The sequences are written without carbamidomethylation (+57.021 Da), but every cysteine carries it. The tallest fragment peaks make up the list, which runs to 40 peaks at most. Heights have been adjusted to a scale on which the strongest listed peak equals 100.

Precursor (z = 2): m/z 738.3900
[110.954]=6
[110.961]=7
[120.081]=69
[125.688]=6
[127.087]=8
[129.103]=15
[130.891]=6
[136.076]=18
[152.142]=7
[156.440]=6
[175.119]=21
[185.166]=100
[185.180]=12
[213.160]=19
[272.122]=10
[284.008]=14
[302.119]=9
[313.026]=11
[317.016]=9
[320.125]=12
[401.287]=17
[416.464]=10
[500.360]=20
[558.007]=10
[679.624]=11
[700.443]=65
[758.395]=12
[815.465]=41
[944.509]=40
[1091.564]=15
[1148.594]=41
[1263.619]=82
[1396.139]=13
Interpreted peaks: 175.119 y1+, 401.287 y3+, 500.360 y4+, 700.443 y6+, 815.465 y7+, 944.509 y8+, 1091.564 y9+, 1148.594 y10+, 1263.619 y11+, 213.160 b2+, 185.166 a2+, 272.122 int(VDG), 320.125 int(DGF), 120.081 immonium F
Rank 1: IVDGFEDAEVLLR (confidence 0.99)
Modified residues: none
Chemical formula: C66H106N16O22
Error: -0.9 ppm
Matched intensity: 75%
Bonds covered: 9 of 12
Protein match: U6 snRNA phosphodiesterase 1 (USB1, Q9BQ65)
Position in protein: 233-245
Precursor neutral mass: 1474.765 Da

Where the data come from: This one is from Homo sapiens. The peptide ions were fragmented by HCD.